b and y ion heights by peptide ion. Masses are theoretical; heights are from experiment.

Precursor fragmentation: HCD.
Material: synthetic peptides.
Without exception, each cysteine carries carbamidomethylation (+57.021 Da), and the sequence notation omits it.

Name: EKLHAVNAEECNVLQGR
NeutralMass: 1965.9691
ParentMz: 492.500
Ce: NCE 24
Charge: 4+
Mz: [175.119,232.140,237.145,360.199,374.524,427.868,432.240,465.882,473.283,488.237,496.762,498.905,561.283,572.352,641.298,686.394,698.320,747.854,792.436,1121.559]
intensity: [30,100,70,470,30,20,50,30,1000,30,150,40,240,120,180,70,530,130,10,20]
assignment: ["y(1)+","y(2)+","y(4)++","y(3)+","b(10)+++","b(11)+++","b(8)++","b(12)+++","y(4)+","y(8)++","b(9)++","b(13)+++","b(10)++","y(5)+","b(11)++","y(6)+","b(12)++","b(13)++","b(7)+","b(10)+"]

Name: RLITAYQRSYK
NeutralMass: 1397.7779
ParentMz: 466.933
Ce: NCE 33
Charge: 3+
Mz: [147.113,242.666,270.192,310.176,341.188,383.277,397.208,422.719,458.238,484.324,501.796,508.762,545.312,553.309,555.361,565.304,621.846,626.844,681.368,718.425,844.431,846.483,915.468,1016.516,1129.600]
intensity: [371,34,303,67,45,641,79,191,79,573,562,45,674,202,1000,34,22,472,494,146,348,56,146,79,22]
assignment: ["y(1)+","b(4)++","b(2)+","y(2)+","y(5)++","b(3)+","y(3)+","y(6)++","y(7)++","b(4)+","b(8)++","y(8)++","b(9)++","y(4)+","b(5)+","y(9)++","y(10)++","b(10)++","y(5)+","b(6)+","y(6)+","b(7)+","y(7)+","y(8)+","y(9)+"]

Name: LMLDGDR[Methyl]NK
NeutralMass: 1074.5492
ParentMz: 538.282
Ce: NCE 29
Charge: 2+
Mz: [245.132,302.164,358.216,359.678,416.220,431.272,473.243,481.740,546.299,603.321,645.291,718.348,815.408,831.432,929.451,962.472]
intensity: [470,60,30,50,490,90,50,420,30,350,10,540,10,1000,10,140]
assignment: ["b(2)+","y(5)++","b(3)+","y(6)++","y(7)++","y(3)+","b(4)+","y(8)++","y(4)+","y(5)+","b(6)+","y(6)+","b(7)+","y(7)+","b(8)+","y(8)+"]

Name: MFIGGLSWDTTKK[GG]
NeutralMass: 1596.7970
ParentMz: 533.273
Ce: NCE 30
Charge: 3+
Mz: [261.156,279.116,389.251,392.200,449.222,490.298,506.243,546.788,575.299,591.346,603.809,619.327,660.351,706.359,733.886,892.439,979.484,1092.568,1149.590,1206.611]
intensity: [260,880,210,90,30,230,110,160,140,600,190,80,200,1000,40,400,470,80,60,150]
assignment: ["y(1)+","b(2)+","y(2)+","b(3)+","b(4)+","y(3)+","b(5)+","y(8)++","y(9)++","y(4)+","y(10)++","b(6)+","y(11)++","b(7)+","y(12)++","b(8)+","y(7)+","y(8)+","y(9)+","y(10)+"]

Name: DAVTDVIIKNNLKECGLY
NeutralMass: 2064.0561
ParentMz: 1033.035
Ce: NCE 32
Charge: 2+
Mz: [182.081,187.071,286.140,295.165,387.187,502.214,512.217,601.283,619.814,641.260,676.356,714.367,732.898,769.355,777.430,782.432,827.451,839.945,857.446,882.439,885.956,890.469,942.498,975.522,996.482,1069.589,1110.525,1183.632,1238.620,1296.716,1351.704,1464.788]
intensity: [80,480,800,70,320,850,130,1000,30,70,60,410,60,360,90,110,120,50,60,120,50,120,30,30,110,70,230,60,380,80,280,110]
assignment: ["y(1)+","b(2)+","b(3)+","y(2)+","b(4)+","b(5)+","y(4)+","b(6)+","y(10)++","y(5)+","y(11)++","b(7)+","y(12)++","y(6)+","b(14)++","y(13)++","b(8)+","y(14)++","b(15)++","y(7)+","b(16)++","y(15)++","b(17)++","y(17)++","y(8)+","b(10)+","y(9)+","b(11)+","y(10)+","b(12)+","y(11)+","y(12)+"]

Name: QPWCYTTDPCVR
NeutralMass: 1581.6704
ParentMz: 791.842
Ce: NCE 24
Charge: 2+
Mz: [175.119,412.198,531.271,586.247,646.298,679.287,727.813,747.345,848.393,1011.456,1052.414,1171.487,1357.566]
intensity: [140,90,1000,30,150,130,80,230,470,330,90,110,130]
assignment: ["y(1)+","b(3)+","y(4)+","y(9)++","y(5)+","y(10)++","y(11)++","y(6)+","y(7)+","y(8)+","b(8)+","y(9)+","y(10)+"]

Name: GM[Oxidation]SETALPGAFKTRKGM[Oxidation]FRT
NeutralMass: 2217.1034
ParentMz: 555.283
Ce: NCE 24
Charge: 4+
Mz: [120.066,205.064,292.096,421.139,504.942,531.280,542.636,550.287,566.315,593.224,599.998,643.012,644.353,672.023,679.872,708.382,756.909,813.451,848.969,899.493]
intensity: [55,400,91,36,563,36,182,36,182,36,455,164,55,1000,18,73,764,73,36,91]
assignment: ["y(1)+","b(2)+","b(3)+","b(4)+","y(13)+++","b(15)+++","y(14)+++","b(16)+++","y(15)+++","b(6)+","y(16)+++","y(17)+++","y(10)++","y(18)+++","y(11)++","y(12)++","y(13)++","y(14)++","y(15)++","y(16)++"]

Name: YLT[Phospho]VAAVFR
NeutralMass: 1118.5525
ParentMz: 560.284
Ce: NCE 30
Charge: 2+
Mz: [175.119,277.155,322.187,421.256,458.169,492.293,563.330,662.398,843.412,956.497]
intensity: [50,230,70,90,200,300,1000,360,150,40]
assignment: ["y(1)+","b(2)+","y(2)+","y(3)+","b(3)+","y(4)+","y(5)+","y(6)+","y(7)+","y(8)+"]

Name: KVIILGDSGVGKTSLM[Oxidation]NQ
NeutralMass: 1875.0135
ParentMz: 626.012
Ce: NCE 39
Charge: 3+
Mz: [147.076,228.171,261.119,341.255,408.155,454.339,567.423,624.444,634.882,678.398,739.471,826.503,883.525,894.435,982.593,1039.615]
intensity: [926,300,600,725,125,1000,575,150,75,75,400,100,425,150,225,100]
assignment: ["y(1)+","b(2)+","y(2)+","b(3)+","y(3)+","b(4)+","b(5)+","b(6)+","b(13)++","b(14)++","b(7)+","b(8)+","b(9)+","y(8)+","b(10)+","b(11)+"]

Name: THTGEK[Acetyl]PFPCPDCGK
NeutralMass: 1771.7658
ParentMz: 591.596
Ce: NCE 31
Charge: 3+
Mz: [147.113,204.134,239.114,340.162,348.669,364.165,397.196,417.168,479.192,526.226,576.245,696.331,736.275,833.328,940.452,980.396,1077.449]
intensity: [80,10,100,80,300,150,100,260,30,90,590,780,110,1000,150,60,70]
assignment: ["y(1)+","y(2)+","b(2)+","b(3)+","b(6)++","y(3)+","b(7)++","y(7)++","y(4)+","b(5)+","y(5)+","b(6)+","y(6)+","y(7)+","b(8)+","y(8)+","y(9)+"]

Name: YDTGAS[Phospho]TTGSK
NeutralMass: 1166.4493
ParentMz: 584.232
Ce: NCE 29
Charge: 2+
Mz: [147.113,234.145,279.098,291.166,380.145,392.214,445.187,493.262,660.260,731.297,788.319,889.366,1004.393]
intensity: [80,50,1000,100,110,110,420,100,180,70,440,590,280]
assignment: ["y(1)+","y(2)+","b(2)+","y(3)+","b(3)+","y(4)+","y(9)++","y(5)+","y(6)+","y(7)+","y(8)+","y(9)+","y(10)+"]

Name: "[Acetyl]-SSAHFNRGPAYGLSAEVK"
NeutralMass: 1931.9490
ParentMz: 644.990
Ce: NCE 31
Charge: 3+
Mz: [147.113,217.082,246.181,288.119,375.224,421.699,425.178,446.261,450.210,498.736,517.779,533.293,534.255,572.246,615.786,624.341,644.297,646.377,681.362,686.289,700.839,703.398,744.355,754.896,779.873,823.426,842.390,844.395,858.944,866.462,893.929,899.412,902.460,937.499,1034.552,1067.502,1091.573,1230.565,1287.587]
intensity: [1000,90,990,190,60,90,440,70,150,90,10,120,330,100,220,40,640,40,160,30,470,160,330,410,140,260,40,220,40,100,10,60,40,40,20,70,30,30,40]
assignment: ["y(1)+","b(2)+","y(2)+","b(3)+","y(3)+","b(7)++","b(4)+","y(4)+","b(8)++","b(9)++","y(10)++","y(5)+","b(10)++","b(5)+","b(11)++","y(12)++","b(12)++","y(6)+","y(13)++","b(6)+","b(13)++","y(7)+","b(14)++","y(14)++","b(15)++","y(15)++","b(7)+","b(16)++","y(16)++","y(8)+","b(17)++","b(8)+","y(17)++","y(9)+","y(10)+","b(10)+","y(11)+","b(11)+","b(12)+"]

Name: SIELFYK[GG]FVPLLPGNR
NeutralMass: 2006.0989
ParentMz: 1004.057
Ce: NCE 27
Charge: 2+
Mz: [201.123,330.166,443.236,556.320,590.318,709.401,753.382,766.457,782.942,839.477,865.525,995.520,1012.594,1142.588,1241.656,1254.732,1417.795,1564.877]
intensity: [70,110,750,100,90,60,70,1000,80,50,220,170,400,80,270,240,260,170]
assignment: ["b(2)+","b(3)+","y(4)+","y(5)+","b(5)+","y(11)++","b(6)+","y(7)+","b(12)++","y(13)++","y(8)+","b(7)+","y(9)+","b(8)+","b(9)+","y(10)+","y(11)+","b(12)+"]